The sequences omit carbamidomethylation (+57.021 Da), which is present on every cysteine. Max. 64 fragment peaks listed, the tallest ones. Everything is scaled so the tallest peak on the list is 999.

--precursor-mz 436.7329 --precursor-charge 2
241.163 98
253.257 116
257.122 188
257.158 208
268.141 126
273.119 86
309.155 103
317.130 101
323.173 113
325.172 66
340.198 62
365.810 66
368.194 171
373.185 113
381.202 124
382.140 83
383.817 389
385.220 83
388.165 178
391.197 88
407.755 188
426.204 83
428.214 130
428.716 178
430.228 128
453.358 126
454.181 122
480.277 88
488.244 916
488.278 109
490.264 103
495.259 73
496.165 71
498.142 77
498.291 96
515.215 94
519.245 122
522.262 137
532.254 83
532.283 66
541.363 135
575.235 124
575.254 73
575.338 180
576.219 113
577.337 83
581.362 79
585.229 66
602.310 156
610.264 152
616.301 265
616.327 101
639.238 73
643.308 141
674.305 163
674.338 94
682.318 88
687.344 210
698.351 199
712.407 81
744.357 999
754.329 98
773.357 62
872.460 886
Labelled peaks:
ion	m/z
y7	744.357
y4	488.244
p	872.460
y5	616.301
y6	687.344
b3	257.158
b7	698.351
internal GAQ	257.122
b4-NH3	368.194
p-NH3^2	428.214
y3-H2O	373.185
y3	391.197
y2-NH3	273.119
b4	385.220
Match: KGAQPTDR, confident, 99%
Modified residues: none | Formula: C35H61N13O13 | Calculated monoisotopic mass: 871.4512 Da | Intensity explained: 45% | Bond coverage: 6 of 7 | Species: Caulobacter vibrioides | Neutral mass: 871.451 Da | Order taken from the database: T6-D7

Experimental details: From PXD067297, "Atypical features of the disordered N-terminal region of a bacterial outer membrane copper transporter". The sample under study is from Caulobacter vibrioides NA1000. Conditions of this sample: strain: NA1000; medium: PYE. Peptides were produced with trypsin as the protease. Mass spectrometer used: timsTOF Pro.